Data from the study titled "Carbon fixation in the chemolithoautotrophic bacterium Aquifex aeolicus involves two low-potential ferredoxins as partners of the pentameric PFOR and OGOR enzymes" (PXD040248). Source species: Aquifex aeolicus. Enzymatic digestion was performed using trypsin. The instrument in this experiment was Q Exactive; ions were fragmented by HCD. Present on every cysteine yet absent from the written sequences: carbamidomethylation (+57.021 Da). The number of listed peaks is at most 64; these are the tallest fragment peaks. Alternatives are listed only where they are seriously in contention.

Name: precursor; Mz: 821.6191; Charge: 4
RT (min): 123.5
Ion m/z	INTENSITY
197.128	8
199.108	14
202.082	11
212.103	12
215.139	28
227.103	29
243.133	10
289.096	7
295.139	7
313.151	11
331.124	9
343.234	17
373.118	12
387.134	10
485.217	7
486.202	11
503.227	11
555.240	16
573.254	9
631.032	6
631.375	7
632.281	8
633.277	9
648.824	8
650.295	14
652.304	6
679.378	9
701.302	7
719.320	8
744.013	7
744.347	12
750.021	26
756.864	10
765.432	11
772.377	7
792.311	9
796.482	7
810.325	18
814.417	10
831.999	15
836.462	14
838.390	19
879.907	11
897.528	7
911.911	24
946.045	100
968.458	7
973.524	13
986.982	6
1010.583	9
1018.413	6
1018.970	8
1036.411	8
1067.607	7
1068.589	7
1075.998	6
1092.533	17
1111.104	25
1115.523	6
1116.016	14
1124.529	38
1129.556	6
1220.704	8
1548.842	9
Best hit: QCTLFCPEPNTLM(+15.99)YTDEGHHAYVNTLR (99%)
Elemental formula: C141H211N39O46S3
Calculated monoisotopic mass: 3282.4533 Da
Precursor mass error: -1.8 ppm
Cleavages seen: 15 of 26
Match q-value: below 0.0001
From protein: Ferredoxin oxidoreductase 1 subunit ForD (forD1, O67251)
Protein positions: 19-45
Protein's organism: Aquifex aeolicus
Order not shown by the fragments: Q1-C2, T3-L4, P7-E8, T15-D16, E17-H19, Y22-R27
Interpreted peaks: [(765.432, "y6"), (836.462, "y7"), (973.524, "y8"), (648.824, "y11(2+)"), (756.864, "y13(2+)"), (838.390, "y14(2+)"), (911.911, "y15(2+)"), (968.458, "y16(2+)"), (1018.970, "y17(2+)"), (1075.998, "y18(2+)"), (1124.529, "y19(2+)"), (750.021, "y19(3+)"), (289.096, "b2"), (503.227, "b4"), (650.295, "b5"), (810.325, "b6"), (1036.411, "b8"), (879.907, "y15-CH4SO(2+)"), (986.982, "y17-CH4SO(2+)"), (1092.533, "y19-CH4SO(2+)"), (1115.523, "y19-H2O(2+)"), (1116.016, "y19-NH3(2+)"), (373.118, "b3-NH3"), (485.217, "b4-H2O"), (486.202, "b4-NH3"), (632.281, "b5-H2O"), (633.277, "b5-NH3"), (792.311, "b6-H2O"), (1018.413, "b8-H2O"), (295.139, "int(PNT-H2O)"), (313.151, "int(PNT)"), (387.134, "int(CPE)")]